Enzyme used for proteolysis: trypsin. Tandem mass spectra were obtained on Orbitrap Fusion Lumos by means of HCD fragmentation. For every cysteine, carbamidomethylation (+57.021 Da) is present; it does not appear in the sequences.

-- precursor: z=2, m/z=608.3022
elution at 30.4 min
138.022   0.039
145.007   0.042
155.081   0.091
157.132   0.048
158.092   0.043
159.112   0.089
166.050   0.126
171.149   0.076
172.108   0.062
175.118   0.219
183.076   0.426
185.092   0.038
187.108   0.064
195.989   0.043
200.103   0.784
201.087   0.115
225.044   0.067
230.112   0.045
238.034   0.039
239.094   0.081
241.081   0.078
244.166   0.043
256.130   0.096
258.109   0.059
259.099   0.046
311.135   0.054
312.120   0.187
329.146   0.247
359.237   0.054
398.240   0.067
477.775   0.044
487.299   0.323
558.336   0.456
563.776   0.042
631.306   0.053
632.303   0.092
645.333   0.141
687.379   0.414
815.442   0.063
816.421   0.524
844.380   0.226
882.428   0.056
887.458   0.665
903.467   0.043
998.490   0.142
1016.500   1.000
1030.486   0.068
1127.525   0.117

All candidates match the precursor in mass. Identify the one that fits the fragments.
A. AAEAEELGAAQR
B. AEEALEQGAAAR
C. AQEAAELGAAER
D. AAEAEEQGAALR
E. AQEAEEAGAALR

Selected: E, AQEAEEAGAALR. b and y ions matched: 1 for A, 3 for B, 6 for C, 3 for D and 10 for E.

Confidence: confident, 99%
Identified fragments: y10 (1016.500), b2 (200.103), y9 (887.458), y8 (816.421), y6 (558.336), b2-NH3 (183.076), y7 (687.379), y5 (487.299), b3 (329.146), y1 (175.118), b3-NH3 (312.120), y10-H2O (998.490), y11-NH3 (1127.525), int(EA) (201.087), a2 (172.108), int(QE) (258.109), b3-H2O (311.135), y3 (359.237), int(QE-CO) (230.112), y1-NH3 (158.092), y11-H2O^2 (563.776)